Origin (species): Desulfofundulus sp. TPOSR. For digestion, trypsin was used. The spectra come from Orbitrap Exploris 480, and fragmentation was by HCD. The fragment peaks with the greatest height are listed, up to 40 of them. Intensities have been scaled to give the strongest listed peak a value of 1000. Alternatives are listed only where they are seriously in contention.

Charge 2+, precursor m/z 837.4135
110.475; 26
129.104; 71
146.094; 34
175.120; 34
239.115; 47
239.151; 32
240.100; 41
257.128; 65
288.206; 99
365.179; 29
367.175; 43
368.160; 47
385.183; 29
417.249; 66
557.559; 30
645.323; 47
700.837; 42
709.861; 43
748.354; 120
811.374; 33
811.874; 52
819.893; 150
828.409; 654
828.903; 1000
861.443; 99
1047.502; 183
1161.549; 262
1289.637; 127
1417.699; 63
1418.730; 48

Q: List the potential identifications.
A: QQQKNGEISEDELR
Chance of being right: 99%
Competing matches: n/a

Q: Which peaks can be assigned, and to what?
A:
175.12,y1+
239.12,b2-H2O+
240.10,b2-NH3+
257.13,b2+
288.21,y2+
367.18,b3-H2O+
368.16,b3-NH3+
385.18,b3+
417.25,y3+
645.32,y11++
700.84,y12-NH3++
748.35,y6+
828.41,precursor-H2O++
828.90,precursor-NH3++
861.44,y7+
1047.50,y9+
1161.55,y10+
1289.64,y11+
1417.70,y12+

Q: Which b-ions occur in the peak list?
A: b2 and b3.